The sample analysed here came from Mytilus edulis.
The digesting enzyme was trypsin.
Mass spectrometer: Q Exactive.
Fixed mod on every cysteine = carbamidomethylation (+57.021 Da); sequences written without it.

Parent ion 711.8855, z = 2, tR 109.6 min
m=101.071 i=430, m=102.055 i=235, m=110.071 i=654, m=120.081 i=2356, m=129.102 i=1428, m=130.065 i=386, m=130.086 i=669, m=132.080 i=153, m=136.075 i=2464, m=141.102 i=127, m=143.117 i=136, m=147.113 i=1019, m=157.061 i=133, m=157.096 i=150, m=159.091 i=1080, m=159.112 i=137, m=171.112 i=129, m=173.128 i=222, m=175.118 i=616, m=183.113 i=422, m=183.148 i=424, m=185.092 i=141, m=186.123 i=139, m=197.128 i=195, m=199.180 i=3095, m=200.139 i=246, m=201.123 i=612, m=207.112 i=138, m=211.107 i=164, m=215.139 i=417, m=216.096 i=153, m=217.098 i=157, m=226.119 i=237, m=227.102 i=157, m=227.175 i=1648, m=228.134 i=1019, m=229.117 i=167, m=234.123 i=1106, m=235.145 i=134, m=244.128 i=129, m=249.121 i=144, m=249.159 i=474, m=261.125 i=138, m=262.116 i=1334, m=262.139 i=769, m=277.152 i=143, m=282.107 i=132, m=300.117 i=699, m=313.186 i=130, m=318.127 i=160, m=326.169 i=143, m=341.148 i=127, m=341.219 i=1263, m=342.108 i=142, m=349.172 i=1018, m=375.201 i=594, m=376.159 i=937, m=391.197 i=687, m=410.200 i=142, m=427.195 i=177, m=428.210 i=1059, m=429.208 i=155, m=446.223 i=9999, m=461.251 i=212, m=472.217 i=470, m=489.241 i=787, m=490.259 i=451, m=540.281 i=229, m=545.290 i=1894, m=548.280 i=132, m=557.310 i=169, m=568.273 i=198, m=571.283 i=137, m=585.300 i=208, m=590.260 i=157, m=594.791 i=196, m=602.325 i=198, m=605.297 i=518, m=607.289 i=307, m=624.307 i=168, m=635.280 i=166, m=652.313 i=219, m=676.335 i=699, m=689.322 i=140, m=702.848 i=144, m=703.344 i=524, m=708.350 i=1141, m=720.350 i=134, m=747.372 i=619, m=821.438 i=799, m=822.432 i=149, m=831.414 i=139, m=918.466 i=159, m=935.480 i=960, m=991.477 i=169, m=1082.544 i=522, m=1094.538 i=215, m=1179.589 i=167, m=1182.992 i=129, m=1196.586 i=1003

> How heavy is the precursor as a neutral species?
1421.756 Da [(m/z − 1.00728) × 2].

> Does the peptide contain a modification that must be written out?
Negative.

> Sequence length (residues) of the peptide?
Peptide length = 12 residues.

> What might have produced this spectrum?
  ILNFNLYVPSDK: 0.99

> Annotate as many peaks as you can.
| m/z | ion |
|---|---|
| 446.223 | y4 |
| 199.180 | a2 |
| 136.075 | imm. Y |
| 120.081 | imm. F |
| 545.290 | y5 |
| 227.175 | b2 |
| 129.102 | y1-H2O |
| 262.116 | internal NF |
| 341.219 | b3 |
| 708.350 | y6 |
| 234.123 | internal NF-CO |
| 428.210 | y4-H2O |
| 147.113 | y1 |
| 228.134 | internal LN |
| 349.172 | y3 |
| 1196.586 | y10 |
| 935.480 | y8 |
| 376.159 | internal NFN |
| 821.438 | y7 |
| 489.241 | internal LNFN |
| 262.139 | y2 |
| 300.117 | internal PSD |
| 391.197 | internal NLY |
| 130.086 | y1-NH3 |
| 375.201 | internal LNF |
| 1082.544 | y9 |
| 249.159 | internal LY-CO |
| 200.139 | internal LN-CO |
| 585.300 | b5-NH3 |
| 602.325 | b5 |
| 197.128 | internal VP |
| 918.466 | y8-NH3 |
| 157.096 | internal PS-CO |
| 277.152 | internal LY |
| 185.092 | internal PS |
| 282.107 | internal PSD-H2O |
| 244.128 | y2-H2O |